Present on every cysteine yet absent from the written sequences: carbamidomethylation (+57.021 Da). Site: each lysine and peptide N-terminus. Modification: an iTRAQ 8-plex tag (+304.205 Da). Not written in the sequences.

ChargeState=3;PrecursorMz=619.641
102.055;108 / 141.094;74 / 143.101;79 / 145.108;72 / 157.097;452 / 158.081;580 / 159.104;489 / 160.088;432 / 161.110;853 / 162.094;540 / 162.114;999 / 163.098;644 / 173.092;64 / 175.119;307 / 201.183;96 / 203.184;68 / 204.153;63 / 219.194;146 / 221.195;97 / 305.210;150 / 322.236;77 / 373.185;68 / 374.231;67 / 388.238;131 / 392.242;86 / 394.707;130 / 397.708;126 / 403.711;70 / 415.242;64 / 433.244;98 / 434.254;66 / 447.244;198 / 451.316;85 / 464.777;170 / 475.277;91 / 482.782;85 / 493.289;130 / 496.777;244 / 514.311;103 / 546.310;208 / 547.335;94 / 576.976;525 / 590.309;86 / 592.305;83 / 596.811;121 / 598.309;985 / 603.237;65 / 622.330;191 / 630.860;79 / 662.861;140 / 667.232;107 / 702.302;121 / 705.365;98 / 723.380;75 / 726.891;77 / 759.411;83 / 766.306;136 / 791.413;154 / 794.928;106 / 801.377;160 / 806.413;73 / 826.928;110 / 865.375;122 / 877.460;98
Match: RGEM[Oxidation]VVVVDDM[Oxidation]DR
How sure: good, 90%
Modified residues: oxidation on M4 and oxidation on M11
Calculated mass: 1855.9075 Da
Share of listed intensity explained: 25%
Backbone bonds with an ion: 6 of 12
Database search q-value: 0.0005
Protein: 3,4-dihydroxy-2-butanone 4-phosphate synthase (PTTT1_LOCUS48772, A0A8J9T5W6)
Species: Phaeodactylum tricornutum
Residues the ladder does not order: R1-M4, D9-D12
Peak assignments: 175.119 [y1+] | 667.232 [y5+] | 766.306 [y6+] | 865.375 [y7+] | 397.708 [b4++] | 447.244 [b5++] | 496.777 [b6++] | 546.310 [b7++] | 373.185 [y3-CH4SO+] | 603.237 [y5-CH4SO+] | 702.302 [y6-CH4SO+] | 801.377 [y7-CH4SO+] | 598.309 [precursor-CH4SO+++] | 102.055 [immonium E] | 305.210 [cleaved tag]

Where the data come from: Organism of origin: Phaeodactylum tricornutum. Experimental condition: material: cells. Digested with trypsin. Data were collected on LTQ Orbitrap Velos.